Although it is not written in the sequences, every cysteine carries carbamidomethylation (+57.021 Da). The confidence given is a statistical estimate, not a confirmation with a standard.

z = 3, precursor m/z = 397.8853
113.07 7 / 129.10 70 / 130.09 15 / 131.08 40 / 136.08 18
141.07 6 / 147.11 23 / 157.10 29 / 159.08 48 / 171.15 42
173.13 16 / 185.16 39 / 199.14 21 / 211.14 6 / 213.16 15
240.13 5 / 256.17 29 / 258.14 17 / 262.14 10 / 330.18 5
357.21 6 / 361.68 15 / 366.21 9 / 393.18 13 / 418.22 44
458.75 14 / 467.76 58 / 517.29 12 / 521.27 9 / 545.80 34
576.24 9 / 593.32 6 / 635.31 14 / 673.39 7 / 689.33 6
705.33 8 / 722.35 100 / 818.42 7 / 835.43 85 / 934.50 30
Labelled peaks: 129.10 is y1-H2O, 130.09 is y1-NH3, 131.08 is a2, 141.07 is b2-H2O, 147.11 is y1, 157.10 is internal-GV, 159.08 is b2, 171.15 is internal-VV-CO, 185.16 is internal-VL-CO, 199.14 is internal-VV, 213.16 is internal-VL, 240.13 is b3-H2O, 256.17 is internal-GVV, 258.14 is b3, 262.14 is y2, 330.18 is internal-SNK, 357.21 is b4, 361.68 is y6 2+, 393.18 is y3, 418.22 is y7 2+, 458.75 is y8-H2O 2+, 467.76 is y8 2+, 517.29 is y9 2+, 521.27 is y4, 545.80 is y10 2+, 635.31 is y5, 705.33 is y6-NH3, 722.35 is y6, 835.43 is y7, 934.50 is y8
Peptide call: TGVVLSNKMDK
Estimated confidence: almost certain
Mass error: +1.0 ppm | Intensity explained: 90% | Cleavages seen: 10 of 10 | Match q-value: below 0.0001 | Order not fixed by the main ion series: none

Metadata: The study asks how gut Bacteroides and Parabacteroides hosts adapt to persistent phage infection (crAss-like and other phages), allowing phage and host to coexist. Four phage-host pairs were serially co-cultured with phage, or without phage as controls, for 5 days in FAB medium, with 4 biological replicates each. Cell pellets and culture supernatants were collected at mid-log phase on day 5 for proteomics. The digesting enzyme was trypsin. Fragmentation: HCD; instrument: Orbitrap Exploris 480.